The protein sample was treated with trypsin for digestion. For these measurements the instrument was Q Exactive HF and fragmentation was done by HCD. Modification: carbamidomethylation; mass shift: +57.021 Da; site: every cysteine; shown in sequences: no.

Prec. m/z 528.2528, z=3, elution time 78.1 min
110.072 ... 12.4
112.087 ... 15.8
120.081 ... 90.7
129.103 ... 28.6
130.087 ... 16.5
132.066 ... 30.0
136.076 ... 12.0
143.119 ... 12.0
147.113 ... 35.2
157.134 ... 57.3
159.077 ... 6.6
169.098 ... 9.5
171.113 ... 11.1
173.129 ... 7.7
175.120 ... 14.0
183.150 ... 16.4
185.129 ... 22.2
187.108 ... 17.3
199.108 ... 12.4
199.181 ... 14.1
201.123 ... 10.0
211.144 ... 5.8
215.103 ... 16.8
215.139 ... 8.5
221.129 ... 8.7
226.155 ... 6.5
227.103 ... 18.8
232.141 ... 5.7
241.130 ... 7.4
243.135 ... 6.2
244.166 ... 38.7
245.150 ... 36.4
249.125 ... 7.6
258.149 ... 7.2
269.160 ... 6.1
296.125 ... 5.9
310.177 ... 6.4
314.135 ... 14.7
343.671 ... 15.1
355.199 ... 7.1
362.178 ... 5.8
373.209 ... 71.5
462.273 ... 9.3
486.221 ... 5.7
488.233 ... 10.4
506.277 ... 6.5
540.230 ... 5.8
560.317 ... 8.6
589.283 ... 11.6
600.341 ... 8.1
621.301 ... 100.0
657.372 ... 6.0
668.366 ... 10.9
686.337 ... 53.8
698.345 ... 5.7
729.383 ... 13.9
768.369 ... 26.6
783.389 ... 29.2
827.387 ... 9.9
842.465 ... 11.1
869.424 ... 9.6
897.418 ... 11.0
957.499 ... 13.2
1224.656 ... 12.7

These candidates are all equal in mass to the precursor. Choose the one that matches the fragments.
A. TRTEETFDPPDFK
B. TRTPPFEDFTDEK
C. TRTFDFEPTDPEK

C, namely TRTFDFEPTDPEK.

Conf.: 99%
Fragment assignments: 112.087 [immonium R-NH3], 120.081 [immonium F], 129.103 [y1-H2O], 130.087 [y1-NH3], 147.113 [y1], 171.113 [internal-PT-CO], 187.108 [y3^2+], 199.108 [internal-PT], 221.129 [internal-TF-CO], 227.103 [internal-EP], 241.130 [b2-NH3], 249.125 [internal-TF], 258.149 [y2-H2O], 296.125 [internal-PTD-H2O], 314.135 [internal-PTD], 343.671 [y6^2+], 355.199 [y3-H2O], 373.209 [y3], 488.233 [y4], 506.277 [b4], 540.230 [internal-PTDPE], 589.283 [y5], 621.301 [b5], 686.337 [y6], 768.369 [b6], 897.418 [b7]